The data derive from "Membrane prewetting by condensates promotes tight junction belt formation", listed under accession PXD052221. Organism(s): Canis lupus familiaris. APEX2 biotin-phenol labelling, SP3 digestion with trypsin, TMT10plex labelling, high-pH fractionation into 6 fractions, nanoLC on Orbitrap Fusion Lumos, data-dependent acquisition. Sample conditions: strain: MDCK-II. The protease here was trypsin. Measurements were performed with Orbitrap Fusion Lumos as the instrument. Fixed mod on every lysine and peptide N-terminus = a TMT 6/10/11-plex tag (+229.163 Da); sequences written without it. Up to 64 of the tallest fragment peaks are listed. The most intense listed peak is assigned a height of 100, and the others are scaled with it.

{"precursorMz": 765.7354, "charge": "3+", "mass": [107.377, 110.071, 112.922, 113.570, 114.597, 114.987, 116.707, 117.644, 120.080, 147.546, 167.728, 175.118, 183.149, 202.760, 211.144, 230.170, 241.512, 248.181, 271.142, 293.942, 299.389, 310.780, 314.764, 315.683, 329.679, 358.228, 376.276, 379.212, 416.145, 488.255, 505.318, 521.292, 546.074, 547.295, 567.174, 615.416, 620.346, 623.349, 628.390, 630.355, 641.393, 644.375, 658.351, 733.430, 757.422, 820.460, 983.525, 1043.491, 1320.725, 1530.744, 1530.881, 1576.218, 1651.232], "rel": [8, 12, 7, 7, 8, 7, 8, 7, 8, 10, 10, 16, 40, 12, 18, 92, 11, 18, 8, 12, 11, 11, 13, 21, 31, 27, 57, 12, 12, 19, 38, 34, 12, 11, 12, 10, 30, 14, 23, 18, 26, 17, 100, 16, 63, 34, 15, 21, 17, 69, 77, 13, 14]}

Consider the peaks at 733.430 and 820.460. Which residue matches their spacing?
It works out to 87.030, which fits serine (S) (residue mass 87.032).

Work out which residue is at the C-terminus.
That is lysine (K).

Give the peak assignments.
y1 at 376.276, y2 at 505.318, y3 at 620.346, y4 at 733.430, y5 at 820.460, y6 at 983.525, b1 at 358.228, b2 at 521.292, b3 at 658.351, b3²⁺ at 329.679, b4 at 757.422, b4²⁺ at 379.212, a3 at 630.355, int. PL-CO at 183.149, int. PL at 211.144, H immonium at 110.071, cleaved tag at 230.170

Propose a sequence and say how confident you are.
* QYHVPLSEEYSLDEK [99%]

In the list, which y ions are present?
y1, y2, y3, y4, y5 and y6.